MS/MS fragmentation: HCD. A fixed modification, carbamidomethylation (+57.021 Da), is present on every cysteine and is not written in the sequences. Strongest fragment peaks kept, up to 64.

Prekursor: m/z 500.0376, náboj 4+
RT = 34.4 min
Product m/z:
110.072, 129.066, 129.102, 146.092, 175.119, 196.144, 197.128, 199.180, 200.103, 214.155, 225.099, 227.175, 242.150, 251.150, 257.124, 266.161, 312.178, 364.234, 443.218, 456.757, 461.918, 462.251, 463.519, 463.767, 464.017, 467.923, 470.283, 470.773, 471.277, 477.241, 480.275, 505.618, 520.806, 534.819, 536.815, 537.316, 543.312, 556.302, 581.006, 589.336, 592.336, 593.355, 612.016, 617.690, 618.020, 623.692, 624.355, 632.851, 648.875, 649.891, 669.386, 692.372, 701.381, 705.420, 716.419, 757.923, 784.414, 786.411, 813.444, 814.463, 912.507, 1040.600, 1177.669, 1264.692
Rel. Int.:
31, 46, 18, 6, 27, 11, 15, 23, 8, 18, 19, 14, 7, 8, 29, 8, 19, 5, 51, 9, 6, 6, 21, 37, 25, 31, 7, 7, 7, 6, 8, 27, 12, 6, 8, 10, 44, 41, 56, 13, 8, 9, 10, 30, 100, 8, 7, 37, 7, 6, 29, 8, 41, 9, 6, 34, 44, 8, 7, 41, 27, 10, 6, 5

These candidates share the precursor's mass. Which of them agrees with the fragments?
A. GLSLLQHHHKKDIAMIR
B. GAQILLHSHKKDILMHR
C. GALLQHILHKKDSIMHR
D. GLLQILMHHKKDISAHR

Selected: B, GAQILLHSHKKDILMHR.

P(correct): 99%
Fragment annotation: y1 (175.119) | y2 (312.178) | y3 (443.218) | y4 (556.302) | y5 (669.386) | y6 (784.414) | y7 (912.507) | y7^2+ (456.757) | y8 (1040.600) | y8^2+ (520.806) | y9 (1177.669) | y9^2+ (589.336) | y10 (1264.692) | y10^2+ (632.851) | y11^2+ (701.381) | y11^3+ (467.923) | y12^2+ (757.923) | y12^3+ (505.618) | y13^2+ (814.463) | y14^3+ (581.006) | y15^3+ (623.692) | b2 (129.066) | b3 (257.124) | b10^2+ (543.312) | y11-H2O^2+ (692.372) | internal IL-CO (199.180) | internal AQ (200.103) | internal QI-CO (214.155) | internal HS (225.099) | internal IL (227.175) | internal QI (242.150) | internal LH (251.150) | internal HK (266.161) | internal LLH (364.234) | immonium H (110.072)